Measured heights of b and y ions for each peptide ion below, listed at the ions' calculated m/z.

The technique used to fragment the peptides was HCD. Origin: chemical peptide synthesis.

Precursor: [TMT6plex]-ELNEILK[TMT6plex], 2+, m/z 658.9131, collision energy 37
359.2128;6899 b1+
376.2757;10000 y1+
472.2969;2700 b2+
489.3598;4900 y2+
586.3398;2300 b3+
602.4438;2800 y3+
715.3824;5698 b4+
731.4865;1400 y4+
828.4664;4299 b5+
845.5294;2400 y5+
941.5505;2100 b6+
958.6135;2300 y6+

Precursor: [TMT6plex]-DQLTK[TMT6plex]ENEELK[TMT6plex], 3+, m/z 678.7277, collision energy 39
345.1971;10000 b1+
376.2757;8198 y1+
473.2557;6299 b2+
489.3598;5601 y2+
522.8263;2400 b5++
586.3398;3401 b3+
587.3476;4299 b6++
618.4024;4500 y3+
644.3691;3000 b7++
674.3978;1300 y7++
687.3875;2500 b4+
708.8904;3301 b8++
724.9217;2800 y8++
747.4450;1700 y4+
773.4117;6802 b9++
781.4637;1600 y9++
829.9537;1801 b10++
845.4930;3101 y10++
861.4879;3201 y5+
990.5305;2000 y6+

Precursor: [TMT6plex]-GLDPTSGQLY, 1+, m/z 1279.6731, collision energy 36
287.1917;1500 b1+
400.2757;1400 b2+
515.3027;10000 b3+
612.3555;200 b4+
713.4031;300 b5+
800.4351;200 b6+
857.4566;300 b7+
985.5152;500 b8+

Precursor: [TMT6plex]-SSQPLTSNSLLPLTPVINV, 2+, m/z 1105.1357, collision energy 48
232.1292;900 y2+
317.2022;1600 b1+
345.2133;300 y3+
404.2343;3101 b2+
532.2928;10000 b3+
541.3344;200 y5+
629.3456;1000 b4+
742.4297;2800 b5+
843.4774;1500 b6+
930.5094;500 b7+
1044.5522;1200 b8+
1131.5844;900 b9+
1244.6685;300 b10+

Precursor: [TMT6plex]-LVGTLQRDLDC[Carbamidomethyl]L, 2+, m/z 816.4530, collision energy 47
132.1019;400 y1+
292.1326;1300 y2+
343.2543;10000 b1+
407.1595;300 y3+
442.3227;3601 b2+
499.3441;3701 b3+
556.8349;1000 b8++
600.3918;6699 b4+
613.3770;200 b9++
670.8904;400 b10++
713.4759;2000 b5+
791.3716;400 y6+
841.5345;800 b6+
919.4302;300 y7+
1112.6625;400 b8+
1133.5619;200 y9+
1190.5834;400 y10+
1289.6519;500 y11+

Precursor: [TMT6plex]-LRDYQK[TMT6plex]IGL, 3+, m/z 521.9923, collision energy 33
132.1019;1200 y1+
189.1234;2700 y2+
250.1813;1100 b2++
302.2074;1100 y3+
307.6948;10000 b3++
343.2543;500 b1+
389.2265;1200 b4++
453.2558;1300 b5++
611.3613;1100 y8++
614.3823;700 b3+
631.8847;1200 b6++
659.4653;1400 y4+
688.4268;300 b7++
716.9374;400 b8++
777.4457;300 b4+
787.5239;400 y5+
950.5872;1700 y6+
1065.6141;200 y7+

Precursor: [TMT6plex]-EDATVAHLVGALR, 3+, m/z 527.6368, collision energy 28
175.1190;1400 y1+
288.2030;200 y2+
359.2401;200 y3+
383.2401;3799 y7++
416.2616;3999 y4+
418.7587;1200 y8++
468.2929;200 y9++
474.2397;1100 b2+
477.2481;8398 b7++
515.3300;10000 y5+
533.7902;3799 b8++
545.2769;700 b3+
554.3353;200 y11++
583.3243;800 b9++
611.8351;400 b10++
628.4141;6899 y6+
646.3245;3101 b4+
703.8957;200 b12++
745.3929;2700 b5+
765.4730;2200 y7+
816.4301;6699 b6+
836.5101;800 y8+
953.4890;200 b7+

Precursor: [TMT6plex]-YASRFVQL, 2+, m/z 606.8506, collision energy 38
132.1019;1466 y1+
260.1605;3066 y2+
354.2055;10000 b4++
359.2289;400 y3+
393.2336;5068 b1+
427.7397;3201 b5++
464.2707;4666 b2+
477.2740;4399 b6++
506.2973;267 y4+
541.3032;6665 b7++
551.3027;2932 b3+
662.3984;1600 y5+
707.4038;1333 b4+
749.4304;1200 y6+
820.4676;3999 y7+
854.4722;267 b5+
953.5406;667 b6+